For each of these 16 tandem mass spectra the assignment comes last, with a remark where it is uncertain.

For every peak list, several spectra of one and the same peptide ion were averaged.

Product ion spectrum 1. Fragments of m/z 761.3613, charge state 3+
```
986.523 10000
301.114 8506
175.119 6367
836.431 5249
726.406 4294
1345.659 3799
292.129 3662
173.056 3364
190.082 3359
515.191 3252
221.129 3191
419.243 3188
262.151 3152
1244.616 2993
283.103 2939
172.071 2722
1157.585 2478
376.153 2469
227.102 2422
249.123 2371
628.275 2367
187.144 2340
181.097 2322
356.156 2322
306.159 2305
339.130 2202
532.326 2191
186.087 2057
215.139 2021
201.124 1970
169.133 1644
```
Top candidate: N[Deamidated]GQMTIYQTSGNPYGHIIMR
Confidence in the match: 99%
Organism: Escherichia coli
Interpreted peaks: 172.071 = GN internal, 173.056 = b2, 175.119 = y1, 186.087 = GQ internal, 187.144 = TI-CO internal, 215.139 = TI internal, 283.103 = b3-H2O, 292.129 = YQ internal, 301.114 = b3, 306.159 = y2, 356.156 = SGNP internal, 419.243 = y3, 515.191 = b5-H2O, 532.326 = y4, 628.275 = b6-H2O, 726.406 = y6, 986.523 = y8, 1157.585 = y10, 1244.616 = y11, 1345.659 = y12

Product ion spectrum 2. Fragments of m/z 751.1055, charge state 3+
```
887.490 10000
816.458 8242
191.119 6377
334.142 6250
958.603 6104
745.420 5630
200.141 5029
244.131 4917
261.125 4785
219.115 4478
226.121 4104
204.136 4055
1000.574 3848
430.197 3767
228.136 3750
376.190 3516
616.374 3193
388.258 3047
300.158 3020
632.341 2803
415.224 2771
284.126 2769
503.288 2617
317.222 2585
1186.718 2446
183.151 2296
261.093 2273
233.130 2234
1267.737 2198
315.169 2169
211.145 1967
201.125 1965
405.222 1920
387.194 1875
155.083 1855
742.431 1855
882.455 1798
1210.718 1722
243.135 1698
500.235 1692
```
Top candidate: NLNLLLEVGEKLAVLGTNGVGK
Confidence in the match: 60%
Interpreted peaks: 200.141 = a2, 204.136 = y2, 228.136 = b2, 632.341 = y7, 745.420 = y8, 1267.737 = y13-H2O

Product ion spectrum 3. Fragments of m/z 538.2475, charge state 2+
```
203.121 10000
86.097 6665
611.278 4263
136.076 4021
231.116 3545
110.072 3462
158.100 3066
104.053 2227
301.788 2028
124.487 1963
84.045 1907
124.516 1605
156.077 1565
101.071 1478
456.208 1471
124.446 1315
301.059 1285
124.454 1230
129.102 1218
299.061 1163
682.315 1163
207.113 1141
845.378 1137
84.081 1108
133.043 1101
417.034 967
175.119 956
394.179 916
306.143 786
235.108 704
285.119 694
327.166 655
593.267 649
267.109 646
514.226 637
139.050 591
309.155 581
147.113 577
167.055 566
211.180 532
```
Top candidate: MVYAPTQEH
Confidence in the match: 99%
Organism: Escherichia coli
Interpreted peaks: 84.045 = imm. E-H2O, 101.071 = imm. Q, 104.053 = imm. M, 110.072 = imm. H, 136.076 = imm. Y, 156.077 = y1, 203.121 = a2, 207.113 = YA-CO internal, 231.116 = b2, 235.108 = YA internal, 267.109 = y2-H2O, 285.119 = y2, 306.143 = y5++, 309.155 = PTQ-H2O internal, 327.166 = PTQ internal, 394.179 = b3, 456.208 = PTQE internal, 514.226 = y4, 593.267 = y5-H2O, 611.278 = y5, 682.315 = y6, 845.378 = y7

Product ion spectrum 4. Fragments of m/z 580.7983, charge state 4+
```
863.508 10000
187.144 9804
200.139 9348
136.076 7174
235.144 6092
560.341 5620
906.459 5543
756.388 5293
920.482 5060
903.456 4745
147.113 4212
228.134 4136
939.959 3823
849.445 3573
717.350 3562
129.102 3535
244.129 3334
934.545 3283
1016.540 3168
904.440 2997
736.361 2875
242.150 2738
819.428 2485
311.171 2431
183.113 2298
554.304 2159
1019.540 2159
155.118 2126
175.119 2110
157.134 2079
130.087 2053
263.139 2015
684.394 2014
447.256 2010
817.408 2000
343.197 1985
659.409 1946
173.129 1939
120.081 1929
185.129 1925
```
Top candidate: NLTLASSSLSDC[Carbamidomethyl]HAPLVEHIR
Confidence in the match: 90%
Organism: Escherichia coli
Interpreted peaks: 175.119 = y1, 200.139 = a2, 228.134 = b2, 311.171 = b3-H2O, 554.304 = y4, 717.350 = y12++, 756.388 = b8-H2O, 817.408 = y14++, 863.508 = y7, 904.440 = y16++, 934.545 = y8, 939.959 = y17++

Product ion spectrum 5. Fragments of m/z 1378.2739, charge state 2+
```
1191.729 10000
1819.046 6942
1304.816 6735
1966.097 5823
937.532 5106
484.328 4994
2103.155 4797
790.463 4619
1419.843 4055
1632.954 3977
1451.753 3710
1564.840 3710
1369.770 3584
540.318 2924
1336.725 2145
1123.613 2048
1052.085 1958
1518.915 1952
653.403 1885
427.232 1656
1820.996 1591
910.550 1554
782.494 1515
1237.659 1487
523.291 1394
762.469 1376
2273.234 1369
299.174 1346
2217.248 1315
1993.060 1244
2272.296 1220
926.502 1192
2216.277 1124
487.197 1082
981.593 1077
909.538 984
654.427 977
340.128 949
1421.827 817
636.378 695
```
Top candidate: NALQLLHFWNVDIPLAQGAAVPLVR
Confidence in the match: 99%
Interpreted peaks: 299.174 = b3, 427.232 = b4, 484.328 = y4, 523.291 = b5-NH3, 540.318 = b5, 636.378 = b6-NH3, 653.403 = b6, 762.469 = a7, 782.494 = y8, 790.463 = b7, 909.538 = a8, 910.550 = y9, 937.532 = b8, 981.593 = y10, 1052.085 = y19++, 1123.613 = b9, 1191.729 = y12, 1237.659 = b10, 1304.816 = y13, 1336.725 = b11, 1369.770 = prec-NH3++, 1419.843 = y14, 1451.753 = b12, 1518.915 = y15, 1564.840 = b13, 1632.954 = y16, 1819.046 = y17, 1966.097 = y18, 2103.155 = y19

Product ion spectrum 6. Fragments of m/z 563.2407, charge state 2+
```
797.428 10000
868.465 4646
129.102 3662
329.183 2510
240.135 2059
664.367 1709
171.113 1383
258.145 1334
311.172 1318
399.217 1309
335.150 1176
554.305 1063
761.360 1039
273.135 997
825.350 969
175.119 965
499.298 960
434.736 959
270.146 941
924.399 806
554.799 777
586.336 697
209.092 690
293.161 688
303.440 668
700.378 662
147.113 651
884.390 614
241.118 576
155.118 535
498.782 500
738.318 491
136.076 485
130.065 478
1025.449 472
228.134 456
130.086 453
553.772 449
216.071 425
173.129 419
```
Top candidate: NWSGM[Oxidation]SASGGR
Confidence in the match: 90%
Organism: Escherichia coli
Interpreted peaks: 175.119 = y1, 273.135 = a2, 738.318 = y8, 761.360 = y9-CH4SO, 825.350 = y9

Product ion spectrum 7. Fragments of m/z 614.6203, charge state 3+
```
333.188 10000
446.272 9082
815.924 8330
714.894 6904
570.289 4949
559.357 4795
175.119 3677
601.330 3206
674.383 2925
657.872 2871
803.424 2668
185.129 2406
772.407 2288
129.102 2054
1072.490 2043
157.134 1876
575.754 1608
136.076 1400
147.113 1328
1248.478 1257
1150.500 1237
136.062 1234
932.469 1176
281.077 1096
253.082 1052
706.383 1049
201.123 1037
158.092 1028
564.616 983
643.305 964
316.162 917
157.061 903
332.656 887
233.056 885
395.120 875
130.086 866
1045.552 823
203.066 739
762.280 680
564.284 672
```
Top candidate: MS[Phospho]N[Deamidated]NIRIEEDLLGTR
Confidence in the match: 95%
Organism: Escherichia coli
Interpreted peaks: 158.092 = y1-NH3, 175.119 = y1, 316.162 = y3-NH3, 333.188 = y3, 446.272 = y4, 559.357 = y5, 601.330 = y10++, 657.872 = y11++, 674.383 = y6, 706.383 = y12-NH3++, 714.894 = y12++, 772.407 = y13++, 803.424 = y7, 932.469 = y8, 1045.552 = y9

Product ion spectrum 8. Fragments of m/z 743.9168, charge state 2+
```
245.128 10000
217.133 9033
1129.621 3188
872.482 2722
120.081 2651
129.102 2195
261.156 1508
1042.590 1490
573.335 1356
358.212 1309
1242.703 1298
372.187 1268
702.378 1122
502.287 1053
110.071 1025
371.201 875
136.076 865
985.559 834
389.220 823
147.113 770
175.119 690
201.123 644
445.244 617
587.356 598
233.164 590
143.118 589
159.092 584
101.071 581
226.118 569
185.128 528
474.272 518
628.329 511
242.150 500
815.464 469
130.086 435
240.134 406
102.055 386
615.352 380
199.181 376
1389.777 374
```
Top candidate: PFISGIGIEALQNK
Confidence in the match: 99%
Organism: Escherichia coli
Interpreted peaks: 101.071 = imm. Q, 102.055 = imm. E, 120.081 = imm. F, 129.102 = y1-H2O, 130.086 = y1-NH3, 147.113 = y1, 185.128 = AL internal, 201.123 = IS internal, 217.133 = a2, 242.150 = LQ internal, 245.128 = b2, 261.156 = y2, 358.212 = b3, 371.201 = y3-H2O, 372.187 = y3-NH3, 445.244 = b4, 573.335 = y5, 587.356 = a6, 615.352 = b6, 702.378 = y6, 815.464 = y7, 872.482 = y8, 1042.590 = y10, 1129.621 = y11, 1242.703 = y12, 1389.777 = y13

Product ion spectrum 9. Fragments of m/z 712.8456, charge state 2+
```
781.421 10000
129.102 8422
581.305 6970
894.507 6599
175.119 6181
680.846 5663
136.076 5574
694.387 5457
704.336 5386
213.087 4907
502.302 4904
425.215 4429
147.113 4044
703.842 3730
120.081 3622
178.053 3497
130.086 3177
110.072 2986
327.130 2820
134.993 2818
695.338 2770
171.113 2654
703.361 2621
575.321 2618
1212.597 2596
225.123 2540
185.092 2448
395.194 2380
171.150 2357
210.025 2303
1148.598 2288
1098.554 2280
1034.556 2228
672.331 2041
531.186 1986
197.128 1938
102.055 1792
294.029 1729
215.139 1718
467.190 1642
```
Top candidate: PDNGM[Oxidation]LSLGVSYR
Confidence in the match: 99%
Organism: Escherichia coli
Interpreted peaks: 136.076 = imm. Y, 171.113 = LG internal, 175.119 = y1, 185.092 = a2, 213.087 = b2, 327.130 = b3, 425.215 = y3, 467.190 = b5-CH4SO, 531.186 = b5, 581.305 = y5, 680.846 = prec-CH4SO++, 694.387 = y6, 703.842 = prec-H2O++, 704.336 = prec-NH3++, 781.421 = y7, 894.507 = y8, 1034.556 = y10-CH4SO, 1098.554 = y10, 1148.598 = y11-CH4SO, 1212.597 = y11

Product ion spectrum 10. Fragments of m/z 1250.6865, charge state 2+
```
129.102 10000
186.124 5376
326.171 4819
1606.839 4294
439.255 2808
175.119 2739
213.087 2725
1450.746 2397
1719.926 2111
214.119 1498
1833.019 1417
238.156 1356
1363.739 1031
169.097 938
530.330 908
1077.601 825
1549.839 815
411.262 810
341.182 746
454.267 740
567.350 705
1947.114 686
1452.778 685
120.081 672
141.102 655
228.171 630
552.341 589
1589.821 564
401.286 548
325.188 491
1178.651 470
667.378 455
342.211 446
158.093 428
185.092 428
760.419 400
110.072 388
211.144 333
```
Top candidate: N[Deamidated]VKPDILIGVSGQTGLFTEEIIR
Confidence in the match: 99%
Organism: Escherichia coli
Interpreted peaks: 120.081 = imm. F, 158.093 = y1-NH3, 175.119 = y1, 185.092 = PD-CO internal, 213.087 = PD internal, 228.171 = VK internal, 325.188 = b3-H2O, 326.171 = b3-NH3, 341.182 = KPD internal, 401.286 = y3, 439.255 = PDIL internal, 454.267 = KPDI internal, 530.330 = y4, 552.341 = PDILI internal, 760.419 = y6, 1077.601 = y9, 1178.651 = y10, 1363.739 = y12, 1450.746 = y13, 1549.839 = y14, 1589.821 = y15-NH3, 1606.839 = y15, 1719.926 = y16, 1833.019 = y17

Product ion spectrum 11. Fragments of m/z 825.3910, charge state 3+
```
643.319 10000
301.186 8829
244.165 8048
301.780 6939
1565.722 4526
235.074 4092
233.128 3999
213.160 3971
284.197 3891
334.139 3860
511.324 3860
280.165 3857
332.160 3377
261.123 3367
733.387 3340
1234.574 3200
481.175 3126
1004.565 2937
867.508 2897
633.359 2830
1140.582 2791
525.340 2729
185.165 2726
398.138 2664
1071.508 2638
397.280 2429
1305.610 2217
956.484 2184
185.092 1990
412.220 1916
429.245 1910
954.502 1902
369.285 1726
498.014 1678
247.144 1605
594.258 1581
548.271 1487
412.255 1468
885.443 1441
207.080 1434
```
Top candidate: M[Oxidation]SYTLPSLPYAYDALEPHFDK
Confidence in the match: 90%
Organism: Escherichia coli
Interpreted peaks: 207.080 = a2, 235.074 = b2, 332.160 = PYA internal, 334.139 = b3-CH4SO, 398.138 = b3, 481.175 = b4-H2O, 548.271 = b5-CH4SO, 594.258 = b5-H2O, 643.319 = y5, 885.443 = y7, 956.484 = y8, 1071.508 = y9, 1234.574 = y10, 1305.610 = y11, 1565.722 = y13

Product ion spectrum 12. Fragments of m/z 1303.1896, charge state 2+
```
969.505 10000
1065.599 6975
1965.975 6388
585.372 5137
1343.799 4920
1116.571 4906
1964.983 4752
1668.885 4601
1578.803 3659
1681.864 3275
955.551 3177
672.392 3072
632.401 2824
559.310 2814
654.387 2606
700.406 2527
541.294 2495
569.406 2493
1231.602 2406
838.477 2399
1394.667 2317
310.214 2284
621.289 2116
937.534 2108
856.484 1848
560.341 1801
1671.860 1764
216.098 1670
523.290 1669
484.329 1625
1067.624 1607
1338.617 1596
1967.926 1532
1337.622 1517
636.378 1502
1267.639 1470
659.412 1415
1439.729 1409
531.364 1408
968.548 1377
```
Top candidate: NLGIELTDDQLNITPPPDVN[Deamidated]GLKK
Confidence in the match: 90%
Organism: Escherichia coli
Interpreted peaks: 560.341 = y5, 659.412 = y6, 968.548 = y9, 1065.599 = y10, 1439.729 = b13, 1965.975 = y18

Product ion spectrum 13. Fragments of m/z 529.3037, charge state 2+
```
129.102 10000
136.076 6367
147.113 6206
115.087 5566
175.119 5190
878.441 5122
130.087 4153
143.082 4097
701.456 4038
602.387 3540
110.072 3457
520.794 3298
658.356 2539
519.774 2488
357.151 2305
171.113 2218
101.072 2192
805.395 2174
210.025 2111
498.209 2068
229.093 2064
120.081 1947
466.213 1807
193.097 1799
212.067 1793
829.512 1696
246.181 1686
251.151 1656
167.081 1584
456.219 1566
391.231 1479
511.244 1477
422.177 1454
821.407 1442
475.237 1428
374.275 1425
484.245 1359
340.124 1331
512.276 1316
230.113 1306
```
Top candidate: NNQVLDKVK
Confidence in the match: 99%
Interpreted peaks: 101.072 = imm. Q, 129.102 = y1-H2O, 130.087 = y1-NH3, 147.113 = y1, 212.067 = b2-NH3, 229.093 = b2, 246.181 = y2, 340.124 = b3-NH3, 357.151 = b3, 374.275 = y3, 456.219 = b4, 520.794 = prec-NH3++, 602.387 = y5, 701.456 = y6, 829.512 = y7

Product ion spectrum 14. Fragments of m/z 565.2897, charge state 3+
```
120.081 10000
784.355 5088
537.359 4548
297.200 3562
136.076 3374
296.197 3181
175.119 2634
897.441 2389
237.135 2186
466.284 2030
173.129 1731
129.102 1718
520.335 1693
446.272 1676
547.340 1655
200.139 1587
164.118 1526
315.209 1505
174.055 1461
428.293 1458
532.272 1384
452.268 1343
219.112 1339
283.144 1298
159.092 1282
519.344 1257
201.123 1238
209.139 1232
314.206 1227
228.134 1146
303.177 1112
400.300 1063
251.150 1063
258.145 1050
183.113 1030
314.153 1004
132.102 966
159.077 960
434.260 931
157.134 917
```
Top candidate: NLLTSNSVFWAEGGAK
Confidence in the match: 60%
Interpreted peaks: 120.081 = imm. F, 129.102 = y1-H2O, 159.092 = imm. W, 200.139 = a2, 201.123 = y2-NH3, 228.134 = b2, 258.145 = y3-NH3, 532.272 = y6

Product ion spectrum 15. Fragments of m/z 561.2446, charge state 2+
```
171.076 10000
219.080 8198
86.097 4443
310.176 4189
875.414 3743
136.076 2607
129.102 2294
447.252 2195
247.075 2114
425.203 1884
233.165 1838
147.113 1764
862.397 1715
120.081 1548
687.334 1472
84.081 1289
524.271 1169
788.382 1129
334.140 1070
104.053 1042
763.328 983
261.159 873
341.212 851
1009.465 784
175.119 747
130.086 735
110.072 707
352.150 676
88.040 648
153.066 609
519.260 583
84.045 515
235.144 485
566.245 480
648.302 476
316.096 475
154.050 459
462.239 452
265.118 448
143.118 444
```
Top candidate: N[Deamidated]MSTYVDYK
Confidence in the match: 99%
Interpreted peaks: 84.081 = imm. K-NH3, 88.040 = a1, 104.053 = imm. M, 129.102 = y1-H2O, 130.086 = y1-NH3, 136.076 = imm. Y, 147.113 = y1, 219.080 = a2, 247.075 = b2, 265.118 = TY internal, 310.176 = y2, 316.096 = b3-H2O, 334.140 = STY-H2O internal, 352.150 = STY internal, 425.203 = y3, 524.271 = y4, 687.334 = y5, 788.382 = y6, 875.414 = y7

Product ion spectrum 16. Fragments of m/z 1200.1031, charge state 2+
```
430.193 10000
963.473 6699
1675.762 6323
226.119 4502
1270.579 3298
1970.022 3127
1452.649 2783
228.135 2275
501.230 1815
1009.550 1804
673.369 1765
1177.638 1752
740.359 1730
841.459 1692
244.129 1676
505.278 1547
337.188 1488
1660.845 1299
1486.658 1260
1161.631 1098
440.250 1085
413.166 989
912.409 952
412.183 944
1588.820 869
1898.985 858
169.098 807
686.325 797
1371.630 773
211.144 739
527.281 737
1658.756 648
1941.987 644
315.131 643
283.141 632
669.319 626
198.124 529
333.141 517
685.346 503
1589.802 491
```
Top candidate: PAPAPAPAPAPAPAPQADAPAAAPQGE
Confidence in the match: 90%
Interpreted peaks: 169.098 = b2, 198.124 = PQ-CO internal, 226.119 = PQ internal, 283.141 = PQG internal, 315.131 = y3-H2O, 333.141 = y3, 337.188 = b4, 412.183 = y4-H2O, 413.166 = y4-NH3, 430.193 = y4, 501.230 = y5, 505.278 = b6, 673.369 = b8, 740.359 = y8, 841.459 = b10, 1009.550 = b12, 1177.638 = b14, 1588.820 = b18, 1589.802 = b18 isotope, 1898.985 = b22, 1970.022 = b23

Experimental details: The sample was sourced from Escherichia coli. The experiment used HCD for fragmentation.